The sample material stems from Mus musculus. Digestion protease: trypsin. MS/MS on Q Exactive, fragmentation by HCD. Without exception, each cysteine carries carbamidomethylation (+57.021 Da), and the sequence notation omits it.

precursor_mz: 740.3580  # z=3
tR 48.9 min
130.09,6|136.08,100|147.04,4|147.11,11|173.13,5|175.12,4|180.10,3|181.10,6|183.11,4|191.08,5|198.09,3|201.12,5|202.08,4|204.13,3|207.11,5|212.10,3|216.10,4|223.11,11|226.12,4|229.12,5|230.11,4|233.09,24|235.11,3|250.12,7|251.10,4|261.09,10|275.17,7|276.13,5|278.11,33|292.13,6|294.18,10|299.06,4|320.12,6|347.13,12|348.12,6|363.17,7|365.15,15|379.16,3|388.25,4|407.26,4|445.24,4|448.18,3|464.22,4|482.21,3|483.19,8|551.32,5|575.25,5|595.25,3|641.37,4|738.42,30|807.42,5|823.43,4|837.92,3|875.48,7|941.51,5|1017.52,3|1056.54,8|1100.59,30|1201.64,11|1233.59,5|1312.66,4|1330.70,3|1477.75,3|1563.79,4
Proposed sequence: YNSYQSFQTPQHPSFLFK (prob. 99%)
Modified residues: none
Formula: C105H143N25O29
Precursor mass error: +1.7 ppm
Explained intensity: 75%
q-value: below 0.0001
From protein: Galectin-3-binding protein (Lgals3bp, Q07797)
Neutral mass: 2218.052 Da
What each peak is: 147.11 [y1] | 294.18 [y2] | 407.26 [y3] | 204.13 [y3^2] | 641.37 [y5] | 738.42 [y6] | 875.48 [y7] | 1100.59 [y9] | 1201.64 [y10] | 1563.79 [y13] | 278.11 [b2] | 365.15 [b3] | 130.09 [y1-NH3] | 1312.66 [y11-NH3] | 837.92 [y14-NH3^2] | 261.09 [b2-NH3] | 347.13 [b3-H2O] | 348.12 [b3-NH3] | 250.12 [a2] | 198.09 [internal QS-H2O] | 202.08 [internal NS] | 207.11 [internal SF-CO] | 212.10 [internal QT-H2O] | 216.10 [internal QS] | 223.11 [internal SY-CO] | 226.12 [internal PQ] | 230.11 [internal QT] | 233.09 [internal SY-H2O] | 235.11 [internal SF] | 251.10 [internal SY] | 276.13 [internal FQ] | 292.13 [internal YQ] | 379.16 [internal SYQ] | 445.24 [internal PSFL] | 136.08 [Y immonium]